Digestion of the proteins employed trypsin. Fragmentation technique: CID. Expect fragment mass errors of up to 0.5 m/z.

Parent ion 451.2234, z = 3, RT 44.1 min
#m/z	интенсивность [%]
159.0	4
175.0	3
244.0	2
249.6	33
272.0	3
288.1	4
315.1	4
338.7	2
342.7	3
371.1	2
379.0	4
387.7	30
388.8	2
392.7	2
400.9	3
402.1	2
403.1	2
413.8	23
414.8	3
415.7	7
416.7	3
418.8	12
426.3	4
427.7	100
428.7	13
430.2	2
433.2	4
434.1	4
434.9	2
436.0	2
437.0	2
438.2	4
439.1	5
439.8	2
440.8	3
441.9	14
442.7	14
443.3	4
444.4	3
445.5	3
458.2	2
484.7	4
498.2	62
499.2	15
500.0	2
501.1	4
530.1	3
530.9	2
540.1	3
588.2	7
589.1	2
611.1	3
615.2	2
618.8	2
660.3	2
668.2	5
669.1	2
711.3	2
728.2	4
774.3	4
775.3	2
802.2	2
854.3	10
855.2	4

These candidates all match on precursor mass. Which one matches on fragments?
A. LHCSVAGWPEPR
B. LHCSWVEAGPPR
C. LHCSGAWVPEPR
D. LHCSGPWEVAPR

The answer is A, LHCSVAGWPEPR.

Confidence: 99%
Peak identities:
y1 175.0
y2 272.0
y4 498.2
y4++ 249.6
y6++ 371.1
y11+++ 413.8
b5 540.1
b7 668.2
b8 854.3
b8++ 427.7
b8-H2O++ 418.8
imm W 159.0
y4 isotope 499.2
b7 isotope 669.1
b8 isotope 855.2